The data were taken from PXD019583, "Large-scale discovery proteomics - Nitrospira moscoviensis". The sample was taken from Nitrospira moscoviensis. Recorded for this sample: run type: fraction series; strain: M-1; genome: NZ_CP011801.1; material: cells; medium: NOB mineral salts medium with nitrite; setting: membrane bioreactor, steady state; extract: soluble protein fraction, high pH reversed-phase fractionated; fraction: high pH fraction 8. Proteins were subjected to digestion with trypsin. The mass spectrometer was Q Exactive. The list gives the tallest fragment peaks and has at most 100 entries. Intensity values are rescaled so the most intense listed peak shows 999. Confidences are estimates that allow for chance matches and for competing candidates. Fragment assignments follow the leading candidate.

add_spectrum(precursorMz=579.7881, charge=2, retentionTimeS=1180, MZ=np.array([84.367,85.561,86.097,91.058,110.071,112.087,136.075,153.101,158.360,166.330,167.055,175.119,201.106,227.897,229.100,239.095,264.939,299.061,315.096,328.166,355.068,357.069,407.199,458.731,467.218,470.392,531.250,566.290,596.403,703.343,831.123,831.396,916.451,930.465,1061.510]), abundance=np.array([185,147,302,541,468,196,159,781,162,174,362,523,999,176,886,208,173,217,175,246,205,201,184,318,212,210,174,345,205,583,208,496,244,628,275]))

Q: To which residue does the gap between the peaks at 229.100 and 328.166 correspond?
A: Peak-to-peak difference 99.066; matches valine (V), residue mass 99.068.

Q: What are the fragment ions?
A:
y1: 175.119
y3: 467.218
y4: 566.290
y5: 703.343
y6: 831.396
y7: 930.465
y8: 1061.510
y8++: 531.250
b2: 229.100
b3: 328.166
y6-H2O++: 407.199
a2: 201.106
Imm-H: 110.071
Imm-R-NH3: 112.087
Imm-Y: 136.075

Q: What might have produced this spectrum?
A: PMVQHVYER (prob. 0.99)

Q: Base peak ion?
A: Peak m/z 201.106 -> a2: the first 2 residues (PM), charge 1+, minus CO.

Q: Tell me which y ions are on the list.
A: y1, y3, y4, y5, y6, y7 and y8.

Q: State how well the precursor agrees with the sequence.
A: Since the calculated m/z is 579.7899, the error works out to -3.0 ppm.

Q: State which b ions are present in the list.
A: b2 and b3.